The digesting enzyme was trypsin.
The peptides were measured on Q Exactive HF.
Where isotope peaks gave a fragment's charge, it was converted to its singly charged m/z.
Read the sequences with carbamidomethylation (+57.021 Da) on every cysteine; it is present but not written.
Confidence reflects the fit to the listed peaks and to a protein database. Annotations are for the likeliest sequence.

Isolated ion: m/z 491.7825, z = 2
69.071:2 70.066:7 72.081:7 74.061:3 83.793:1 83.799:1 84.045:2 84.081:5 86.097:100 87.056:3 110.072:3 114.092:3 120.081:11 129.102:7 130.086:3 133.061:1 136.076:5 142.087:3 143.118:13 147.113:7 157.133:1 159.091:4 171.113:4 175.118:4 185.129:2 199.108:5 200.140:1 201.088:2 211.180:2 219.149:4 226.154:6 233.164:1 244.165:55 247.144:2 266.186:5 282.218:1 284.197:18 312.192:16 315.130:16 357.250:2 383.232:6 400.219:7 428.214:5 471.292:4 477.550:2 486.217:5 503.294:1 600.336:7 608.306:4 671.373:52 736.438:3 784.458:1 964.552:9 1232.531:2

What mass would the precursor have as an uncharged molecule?
First m/z − 1.00728, then × 2: 981.550 Da.

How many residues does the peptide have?
The peptide has 9 residues.

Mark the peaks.
  70.066 Imm-P
  84.045 Imm-E-H2O
  84.081 Imm-K-NH3
  86.097 Imm-L/I
  87.056 Imm-N
  114.092 a1
  129.102 y1-H2O
  130.086 y1-NH3
  142.087 b1
  147.113 y1
  157.133 int(IA-CO)
  171.113 a2
  185.129 int(IA)
  199.108 b2
  201.088 int(AE)
  226.154 y2-H2O
  244.165 y2
  284.197 a3
  312.192 b3
  315.130 int(AEN)
  357.250 y3
  383.232 b4
  428.214 int(IAEN)
  471.292 y4
  600.336 y5
  608.306 b6-H2O
  671.373 y6
  784.458 y7

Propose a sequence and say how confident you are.
[Formyl]-IGIAENIPK - high, 90%

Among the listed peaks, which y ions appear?
y1, y2, y3, y4, y5, y6 and y7.

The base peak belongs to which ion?
That's Imm-L/I at m/z 86.097, in other words the immonium ion of leucine or isoleucine.